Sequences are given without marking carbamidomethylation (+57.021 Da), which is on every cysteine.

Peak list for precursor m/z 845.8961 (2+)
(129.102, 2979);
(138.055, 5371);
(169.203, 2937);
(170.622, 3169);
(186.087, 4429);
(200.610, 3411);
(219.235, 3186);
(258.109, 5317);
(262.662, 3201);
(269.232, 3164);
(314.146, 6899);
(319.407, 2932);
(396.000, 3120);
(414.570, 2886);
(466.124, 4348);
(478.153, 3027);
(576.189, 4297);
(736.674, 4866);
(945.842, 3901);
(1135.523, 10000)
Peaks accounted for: [(1135.523, "y10"), (186.087, "b2"), (314.146, "b3"), (129.102, "y1-H2O")]
Putative peptide: GQQELSQQTNEETAK - 60%
Neutral mass: 1689.778 Da

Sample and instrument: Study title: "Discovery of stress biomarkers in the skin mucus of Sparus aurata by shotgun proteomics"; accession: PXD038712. The sample was taken from Sparus aurata. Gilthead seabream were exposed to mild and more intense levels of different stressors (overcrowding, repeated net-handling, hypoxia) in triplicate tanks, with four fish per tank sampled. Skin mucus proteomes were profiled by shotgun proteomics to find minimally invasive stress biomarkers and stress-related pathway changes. Conditions of this sample: material: skin mucus; treatment: hypoxia. Cleavage enzyme: trypsin. Acquisition instrument: Q Exactive.